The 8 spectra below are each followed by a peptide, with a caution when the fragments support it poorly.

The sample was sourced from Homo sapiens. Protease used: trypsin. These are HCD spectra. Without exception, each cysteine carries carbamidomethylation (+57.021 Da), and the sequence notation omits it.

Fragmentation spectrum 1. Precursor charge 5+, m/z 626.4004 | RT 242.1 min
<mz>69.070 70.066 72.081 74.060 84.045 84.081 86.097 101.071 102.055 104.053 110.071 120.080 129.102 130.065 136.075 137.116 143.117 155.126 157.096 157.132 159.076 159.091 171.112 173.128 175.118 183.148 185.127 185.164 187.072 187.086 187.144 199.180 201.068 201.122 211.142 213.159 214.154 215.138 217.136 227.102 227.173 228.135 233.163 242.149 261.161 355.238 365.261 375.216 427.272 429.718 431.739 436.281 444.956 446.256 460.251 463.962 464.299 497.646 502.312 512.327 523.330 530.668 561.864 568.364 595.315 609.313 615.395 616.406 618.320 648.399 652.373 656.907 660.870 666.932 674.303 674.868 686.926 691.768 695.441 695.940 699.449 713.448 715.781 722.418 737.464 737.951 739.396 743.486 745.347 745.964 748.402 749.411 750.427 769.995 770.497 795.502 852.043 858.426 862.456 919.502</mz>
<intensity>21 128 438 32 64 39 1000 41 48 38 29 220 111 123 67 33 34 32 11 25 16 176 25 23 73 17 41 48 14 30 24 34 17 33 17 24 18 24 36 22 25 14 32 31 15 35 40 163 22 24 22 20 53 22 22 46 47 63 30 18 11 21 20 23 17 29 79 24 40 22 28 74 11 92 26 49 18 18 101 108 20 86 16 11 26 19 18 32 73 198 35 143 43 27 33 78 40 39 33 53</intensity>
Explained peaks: 175.118 is y1 +R, 512.327 is y8²⁺, 561.864 is y9²⁺ +V, 666.932 is y11²⁺ +PL, 444.956 is y11³⁺, 695.441 is y12²⁺ +G, 463.962 is y12³⁺, 745.964 is y13²⁺ +T, 497.646 is y13³⁺, 795.502 is y14²⁺ +V, 530.668 is y14³⁺, 852.043 is y15²⁺ +L, 568.364 is y15³⁺, 691.768 is y19³⁺, 502.312 is b4, 615.395 is b5 +L, 743.486 is b6 +K, 436.281 is b7²⁺ +Q, 656.907 is b12²⁺, 713.448 is b13²⁺ +L, 769.995 is b14²⁺ +L, 427.272 is y3-NH3, 686.926 is y12-NH3²⁺, 120.080 is b2-NH3²⁺, 648.399 is b12-NH3²⁺, 143.117 is internal-GL-CO, 157.132 is internal-LA-CO, 159.076 is internal-AS, 171.112 is internal-GL, 173.128 is internal-VT-CO, 183.148 is internal-PL-CO, 185.127 is internal-LA, 185.164 is internal-LV-CO, 199.180 is internal-LL-CO, 201.122 is internal-VT, 211.142 is internal-PL, 213.159 is internal-LV, 214.154 is internal-QL-CO, 227.173 is internal-LL, 228.135 is internal-LN, 233.163 is internal-FL-CO, 242.149 is internal-QL, 261.161 is internal-FL, 70.066 is imm. P, 72.081 is imm. V, 74.060 is imm. T, 84.045 is imm. Q-NH3, 84.081 is imm. K-NH3, 86.097 is imm. L/I, 101.071 is imm. Q, 464.299 is y12³⁺ 13C, 695.940 is y12²⁺ 13C, 770.497 is b14²⁺ 13C
Top candidate: RVVFLKQLASGLLLVTGPLVLNRVPLRR
Probability correct: 0.99
PTMs: none
Precursor mass error: +1.9 ppm
Share of listed intensity explained: 67%
Bond coverage: 14 of 27

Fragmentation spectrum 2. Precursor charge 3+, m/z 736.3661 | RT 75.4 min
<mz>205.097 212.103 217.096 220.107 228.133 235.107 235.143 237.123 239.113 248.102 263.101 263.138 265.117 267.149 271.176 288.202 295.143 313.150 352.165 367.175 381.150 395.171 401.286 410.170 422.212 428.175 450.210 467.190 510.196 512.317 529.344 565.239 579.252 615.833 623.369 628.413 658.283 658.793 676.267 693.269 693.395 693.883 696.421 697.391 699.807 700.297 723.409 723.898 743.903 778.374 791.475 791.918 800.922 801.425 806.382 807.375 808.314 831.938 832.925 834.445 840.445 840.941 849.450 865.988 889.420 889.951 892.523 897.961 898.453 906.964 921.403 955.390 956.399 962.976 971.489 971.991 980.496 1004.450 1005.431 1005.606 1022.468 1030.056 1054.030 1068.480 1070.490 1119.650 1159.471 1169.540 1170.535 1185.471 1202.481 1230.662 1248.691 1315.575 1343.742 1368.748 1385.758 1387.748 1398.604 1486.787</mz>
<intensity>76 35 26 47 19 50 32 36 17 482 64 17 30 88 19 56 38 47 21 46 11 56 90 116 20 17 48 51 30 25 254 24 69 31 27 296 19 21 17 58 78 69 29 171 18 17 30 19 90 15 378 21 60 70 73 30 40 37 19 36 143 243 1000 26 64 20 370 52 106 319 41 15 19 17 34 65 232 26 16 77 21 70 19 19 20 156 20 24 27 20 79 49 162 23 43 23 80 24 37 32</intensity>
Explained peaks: 288.202 is y2 +LR, 401.286 is y3 +L, 529.344 is y4 +Q, 628.413 is y5 +V, 791.475 is y6 +Y, 892.523 is y7 +T, 1005.606 is y8 +L, 1119.650 is y9 +N, 1248.691 is y10 +E, 1385.758 is y11 +H, 1486.787 is y12 +T, 743.903 is y12²⁺, 800.922 is y13²⁺ +N, 849.450 is y14²⁺ +P, 906.964 is y15²⁺ +D, 980.496 is y16²⁺ +F, 1054.030 is y17²⁺ +F, 248.102 is b2 +(carb)-GF, 395.171 is b3 +F, 510.196 is b4 +D, 1202.481 is b10, 1315.575 is b11 +L, 658.283 is b11²⁺, 271.176 is y2-NH3, 512.317 is y4-NH3, 791.918 is y13-H2O²⁺, 840.445 is y14-H2O²⁺, 840.941 is y14-NH3²⁺, 897.961 is y15-H2O²⁺, 898.453 is y15-NH3²⁺, 971.489 is y16-H2O²⁺, 971.991 is y16-NH3²⁺, 1398.604 is b12-H2O, 699.807 is b12-H2O²⁺, 700.297 is b12-NH3²⁺, 220.107 is a2, 367.175 is a3, 212.103 is internal-PN, 228.133 is internal-NL, 235.107 is internal-FD-CO, 235.143 is internal-YV-CO, 237.123 is internal-TY-CO, 239.113 is internal-TH, 263.101 is internal-FD, 263.138 is internal-YV, 265.117 is internal-TY, 267.149 is internal-FF-CO, 295.143 is internal-FF, 313.150 is internal-PNT, 381.150 is internal-HEN, 410.170 is internal-FFD, 428.175 is internal-DPNT, 450.210 is internal-PNTH, 579.252 is internal-PNTHE, 801.425 is y13²⁺ 13C
Top candidate: (carb)-GFFDPNTHENLTYVQLLR
Probability correct: 0.99
PTMs: carbamylation on the N-terminus
Precursor mass error: -1.9 ppm
Share of listed intensity explained: 79%
Bond coverage: 16 of 17

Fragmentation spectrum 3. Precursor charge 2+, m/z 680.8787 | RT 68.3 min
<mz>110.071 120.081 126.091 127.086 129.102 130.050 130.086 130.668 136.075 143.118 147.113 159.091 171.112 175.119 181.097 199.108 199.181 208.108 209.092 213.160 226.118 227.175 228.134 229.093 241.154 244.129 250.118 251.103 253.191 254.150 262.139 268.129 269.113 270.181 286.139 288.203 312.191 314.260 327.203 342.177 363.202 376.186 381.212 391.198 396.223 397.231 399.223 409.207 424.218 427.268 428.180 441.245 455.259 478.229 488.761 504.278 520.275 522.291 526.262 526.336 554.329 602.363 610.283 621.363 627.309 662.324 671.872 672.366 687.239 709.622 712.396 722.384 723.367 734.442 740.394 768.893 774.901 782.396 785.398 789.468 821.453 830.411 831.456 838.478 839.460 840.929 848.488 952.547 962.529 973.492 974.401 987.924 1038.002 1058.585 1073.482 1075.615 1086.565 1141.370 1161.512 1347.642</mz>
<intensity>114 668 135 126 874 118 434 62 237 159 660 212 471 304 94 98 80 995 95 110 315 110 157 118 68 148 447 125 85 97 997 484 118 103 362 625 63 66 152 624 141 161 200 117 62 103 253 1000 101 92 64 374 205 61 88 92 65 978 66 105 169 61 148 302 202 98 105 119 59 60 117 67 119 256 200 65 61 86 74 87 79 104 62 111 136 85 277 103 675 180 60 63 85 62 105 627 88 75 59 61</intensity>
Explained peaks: 147.113 is y1 +K, 262.139 is y2 +D, 409.207 is y3 +F, 522.291 is y4 +L, 621.363 is y5 +V, 734.442 is y6 +L, 848.488 is y7 +N, 962.529 is y8 +N, 1075.615 is y9 +L, 602.363 is y10²⁺ +K, 286.139 is b2 +(ac)-DK, 399.223 is b3 +L, 627.309 is b5 +NN, 740.394 is b6 +L, 839.460 is b7 +V, 952.547 is b8 +L, 129.102 is y1-H2O, 130.086 is y1-NH3, 244.129 is y2-H2O, 391.198 is y3-H2O, 504.278 is y4-H2O, 831.456 is y7-NH3, 1058.585 is y9-NH3, 268.129 is b2-H2O, 269.113 is b2-NH3, 381.212 is b3-H2O, 610.283 is b5-NH3, 722.384 is b6-H2O, 723.367 is b6-NH3, 821.453 is b7-H2O, 130.050 is a1, 712.396 is a6, 671.872 is p-H2O²⁺, 672.366 is p-NH3²⁺, 213.160 is internal-LV, 228.134 is internal-LN, 229.093 is internal-NN, 327.203 is internal-NLV, 342.177 is internal-LNN, 376.186 is internal-LFD, 441.245 is internal-NNLV, 455.259 is internal-LNNL, 120.081 is imm. F
Top candidate: (ac)-DKLNNLVLFDK
Probability correct: 0.99
PTMs: acetylation on the N-terminus
Precursor mass error: +2.2 ppm
Share of listed intensity explained: 62%
Bond coverage: 10 of 10

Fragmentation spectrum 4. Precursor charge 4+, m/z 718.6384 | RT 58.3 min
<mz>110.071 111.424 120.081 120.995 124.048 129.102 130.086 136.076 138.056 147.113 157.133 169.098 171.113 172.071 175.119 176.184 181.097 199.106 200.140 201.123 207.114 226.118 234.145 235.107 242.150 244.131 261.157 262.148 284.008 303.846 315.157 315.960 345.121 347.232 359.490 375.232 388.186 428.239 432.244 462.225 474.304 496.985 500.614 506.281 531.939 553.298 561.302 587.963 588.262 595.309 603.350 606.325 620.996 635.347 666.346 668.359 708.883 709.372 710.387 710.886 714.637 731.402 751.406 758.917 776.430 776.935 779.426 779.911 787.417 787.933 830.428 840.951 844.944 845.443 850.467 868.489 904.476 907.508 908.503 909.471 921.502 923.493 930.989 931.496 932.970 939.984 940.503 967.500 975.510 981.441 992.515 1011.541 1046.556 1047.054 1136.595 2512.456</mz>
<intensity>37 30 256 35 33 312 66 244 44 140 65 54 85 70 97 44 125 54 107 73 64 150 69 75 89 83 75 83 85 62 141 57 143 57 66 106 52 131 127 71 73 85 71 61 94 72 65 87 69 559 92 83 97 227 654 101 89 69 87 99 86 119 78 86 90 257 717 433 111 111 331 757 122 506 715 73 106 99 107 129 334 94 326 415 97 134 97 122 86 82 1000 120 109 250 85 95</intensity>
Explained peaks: 147.113 is y1 +K, 432.244 is y4 +GLD, 595.309 is y5 +Y, 666.346 is y6 +A, 779.426 is y7 +I, 850.467 is y8 +A, 921.502 is y9 +A, 908.503 is y17²⁺, 776.935 is b15²⁺, 940.503 is b18²⁺ +EPT, 1011.541 is b20²⁺ +AA, 1047.054 is b21²⁺ +A, 129.102 is y1-H2O, 130.086 is y1-NH3, 244.131 is y2-H2O, 904.476 is y9-NH3, 975.510 is y10-NH3, 931.496 is b18-H2O²⁺, 967.500 is b19-NH3²⁺, 136.076 is imm. Y
Top candidate: DAGTITGLN(deam)VLRIINEPTAAAIAYGLDK
Probability correct: 0.80
Other candidates: DAGTITGLNVLRIIN(deam)EPTAAAIAYGLDK 0.10

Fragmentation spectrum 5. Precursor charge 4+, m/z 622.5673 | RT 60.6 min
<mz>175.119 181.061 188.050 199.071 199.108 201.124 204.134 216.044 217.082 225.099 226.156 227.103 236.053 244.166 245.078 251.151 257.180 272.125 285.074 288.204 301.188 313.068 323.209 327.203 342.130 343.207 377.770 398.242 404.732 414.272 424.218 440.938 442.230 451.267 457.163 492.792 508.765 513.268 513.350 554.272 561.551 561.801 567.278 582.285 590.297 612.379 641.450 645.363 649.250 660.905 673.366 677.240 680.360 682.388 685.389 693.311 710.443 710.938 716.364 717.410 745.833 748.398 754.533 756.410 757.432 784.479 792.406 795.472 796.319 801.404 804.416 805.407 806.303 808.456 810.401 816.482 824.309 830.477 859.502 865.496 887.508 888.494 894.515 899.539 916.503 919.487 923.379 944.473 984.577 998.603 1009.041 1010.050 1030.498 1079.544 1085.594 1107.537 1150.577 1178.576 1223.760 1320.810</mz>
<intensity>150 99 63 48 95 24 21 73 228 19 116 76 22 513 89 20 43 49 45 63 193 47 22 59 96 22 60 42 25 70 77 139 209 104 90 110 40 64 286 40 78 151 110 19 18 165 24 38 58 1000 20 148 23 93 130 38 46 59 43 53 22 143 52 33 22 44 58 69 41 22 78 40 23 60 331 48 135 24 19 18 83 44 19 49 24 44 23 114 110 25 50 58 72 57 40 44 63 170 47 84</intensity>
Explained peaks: 175.119 is y1 +R, 513.350 is y4 +PLK, 257.180 is y4²⁺, 641.450 is y5 +K, 754.533 is y6 +I, 377.770 is y6²⁺, 998.603 is y8 +ED, 1223.760 is y10 +PK, 612.379 is y10²⁺, 1320.810 is y11 +P, 660.905 is y11²⁺, 440.938 is y11³⁺, 710.443 is y12²⁺ +V, 1009.041 is y17²⁺, 748.398 is y19³⁺ +PE, 561.551 is y19⁴⁺, 245.078 is b2 +DE, 342.130 is b3 +P, 217.082 is a2, 323.209 is internal-PPK, 567.278 is internal-PPKED, 677.240 is internal-PEDDGY, 680.360 is internal-PPKEDI, 561.801 is y19⁴⁺ 13C
Top candidate: DEPEDDGYFVPPKEDIKPLKR
Probability correct: 0.99
PTMs: none
Precursor mass error: +2.9 ppm
Share of listed intensity explained: 38%
Bond coverage: 11 of 20

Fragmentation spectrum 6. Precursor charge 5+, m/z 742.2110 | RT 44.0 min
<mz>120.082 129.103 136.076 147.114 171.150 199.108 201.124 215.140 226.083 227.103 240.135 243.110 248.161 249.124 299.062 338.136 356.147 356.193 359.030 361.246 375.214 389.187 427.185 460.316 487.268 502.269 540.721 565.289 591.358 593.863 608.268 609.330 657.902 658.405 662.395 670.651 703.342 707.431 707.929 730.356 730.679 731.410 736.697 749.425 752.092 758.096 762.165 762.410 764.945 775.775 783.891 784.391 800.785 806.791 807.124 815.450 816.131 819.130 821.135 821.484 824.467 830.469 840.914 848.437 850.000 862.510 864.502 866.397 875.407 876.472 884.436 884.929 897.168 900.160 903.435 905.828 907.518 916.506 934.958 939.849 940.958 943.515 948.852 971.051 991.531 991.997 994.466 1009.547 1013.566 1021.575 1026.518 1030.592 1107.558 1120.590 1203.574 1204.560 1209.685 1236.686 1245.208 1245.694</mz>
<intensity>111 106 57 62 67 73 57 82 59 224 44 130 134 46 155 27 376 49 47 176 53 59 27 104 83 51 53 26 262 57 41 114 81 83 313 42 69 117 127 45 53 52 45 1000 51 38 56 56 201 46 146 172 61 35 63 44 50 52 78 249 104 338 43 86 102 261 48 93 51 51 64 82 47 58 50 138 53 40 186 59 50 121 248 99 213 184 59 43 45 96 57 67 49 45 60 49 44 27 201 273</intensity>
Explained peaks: 147.114 is y1 +K, 248.161 is y2 +T, 361.246 is y3 +L, 460.316 is y4 +V, 591.358 is y5 +M, 662.395 is y6 +A, 749.425 is y7 +S, 375.214 is y7²⁺, 862.510 is y8 +I, 1120.590 is y10 +EE, 609.330 is y11²⁺ +P, 593.863 is b10²⁺, 657.902 is b11²⁺ +Q, 707.431 is b12²⁺ +V, 764.945 is b13²⁺ +D, 821.484 is b14²⁺ +I, 850.000 is b15²⁺ +G, 971.051 is b18²⁺ +GGQ, 1021.575 is b19²⁺ +T, 1209.685 is b22²⁺ +KTF, 806.791 is b22³⁺, 1245.208 is b23²⁺ +A, 830.469 is b23³⁺, 905.828 is b25³⁺ +PE, 948.852 is b26³⁺ +E, 129.103 is y1-H2O, 731.410 is y7-H2O, 1236.686 is b23-NH3²⁺, 171.150 is a2, 199.108 is internal-PE-CO, 201.124 is internal-IS, 215.140 is internal-LT, 227.103 is internal-PE, 243.110 is internal-GGQ, 249.124 is internal-TF, 338.136 is internal-PEE-H2O, 356.147 is internal-PEE, 389.187 is internal-SAMV, 427.185 is internal-APEE, 502.269 is internal-PYIQ, 120.082 is imm. F, 136.076 is imm. Y, 658.405 is b11²⁺ 13C, 707.929 is b12²⁺ 13C, 807.124 is b22³⁺ 13C
Top candidate: VVEKKTKPYIQVDIGGGQTKTFAPEEISAMVLTK selected as M+1
Probability correct: 0.90
PTMs: none
Share of listed intensity explained: 61%
Bond coverage: 20 of 33

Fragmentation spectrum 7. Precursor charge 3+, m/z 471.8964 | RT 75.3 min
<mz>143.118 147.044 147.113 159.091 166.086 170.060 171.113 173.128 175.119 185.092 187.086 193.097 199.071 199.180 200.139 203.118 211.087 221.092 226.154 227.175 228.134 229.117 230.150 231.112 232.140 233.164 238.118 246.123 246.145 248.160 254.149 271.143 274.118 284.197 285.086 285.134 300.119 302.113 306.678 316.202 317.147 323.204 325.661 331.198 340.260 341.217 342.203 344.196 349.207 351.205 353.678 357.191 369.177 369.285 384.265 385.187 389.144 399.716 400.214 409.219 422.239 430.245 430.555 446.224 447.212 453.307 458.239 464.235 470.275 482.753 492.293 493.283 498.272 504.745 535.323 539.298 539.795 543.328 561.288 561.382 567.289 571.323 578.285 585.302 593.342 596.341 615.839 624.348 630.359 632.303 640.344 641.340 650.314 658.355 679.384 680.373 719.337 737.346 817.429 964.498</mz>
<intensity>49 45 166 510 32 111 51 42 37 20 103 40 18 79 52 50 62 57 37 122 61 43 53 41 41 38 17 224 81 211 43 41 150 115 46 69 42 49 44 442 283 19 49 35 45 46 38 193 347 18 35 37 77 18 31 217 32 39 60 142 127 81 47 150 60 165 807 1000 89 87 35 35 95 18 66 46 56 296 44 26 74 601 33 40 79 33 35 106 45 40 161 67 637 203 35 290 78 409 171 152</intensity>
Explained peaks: 147.113 is y1 +K, 248.160 is y2 +T, 349.207 is y3 +T, 464.235 is y4 +D, 650.314 is y5 +W, 325.661 is y5²⁺, 737.346 is y6 +S, 369.177 is y6²⁺, 230.150 is y2-H2O, 331.198 is y3-H2O, 446.224 is y4-H2O, 447.212 is y4-NH3, 632.303 is y5-H2O, 317.147 is y5-NH3²⁺, 719.337 is y6-H2O, 228.134 is internal-IGG, 341.217 is internal-IGGL, 389.144 is internal-SWD, 159.091 is imm. W
Top candidate: (ac)-M(ox)FIGGLSWDTTK
Probability correct: 0.99
PTMs: acetylation on the N-terminus and oxidation on M1
Precursor mass error: +2.0 ppm
Share of listed intensity explained: 36%
Bond coverage: 6 of 11

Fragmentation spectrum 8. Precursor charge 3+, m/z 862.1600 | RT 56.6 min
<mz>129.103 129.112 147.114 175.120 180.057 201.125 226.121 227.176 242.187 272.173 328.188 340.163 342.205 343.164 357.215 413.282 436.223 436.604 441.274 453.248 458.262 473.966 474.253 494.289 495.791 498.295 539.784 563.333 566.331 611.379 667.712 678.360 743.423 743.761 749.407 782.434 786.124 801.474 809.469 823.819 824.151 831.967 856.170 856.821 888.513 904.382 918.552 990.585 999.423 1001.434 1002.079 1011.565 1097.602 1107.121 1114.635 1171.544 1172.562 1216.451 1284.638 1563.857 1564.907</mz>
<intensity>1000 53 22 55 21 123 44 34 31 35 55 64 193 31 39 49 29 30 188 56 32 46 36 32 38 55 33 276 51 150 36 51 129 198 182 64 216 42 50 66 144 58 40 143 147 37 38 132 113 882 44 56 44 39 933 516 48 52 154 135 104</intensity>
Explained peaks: 175.120 is y1 +R, 563.333 is y5, 678.360 is y6 +D, 749.407 is y7 +A, 990.585 is y9 +KL, 495.791 is y9²⁺, 1563.857 is y15, 782.434 is y15²⁺, 831.967 is y16²⁺ +V, 888.513 is y17²⁺ +L, 1002.079 is y19²⁺ +NI, 1114.635 is y21²⁺ +PQ, 743.423 is y21³⁺, 786.124 is y22³⁺ +K, 823.819 is y23³⁺ +L, 357.215 is b3 +DLK, 809.469 is b7, 918.552 is b17²⁺, 1011.565 is b19²⁺ +AD, 201.125 is a2, 856.170 is p-H2O³⁺, 340.163 is internal-PQN, 453.248 is internal-PQNI, 566.331 is internal-PQNIL, 743.761 is y21³⁺ 13C, 824.151 is y23³⁺ 13C
Top candidate: DLKPQNILVTSSGQIKLADFGLAR
Probability correct: 0.90
PTMs: none
Precursor mass error: +7.6 ppm
Share of listed intensity explained: 43%
Bond coverage: 12 of 23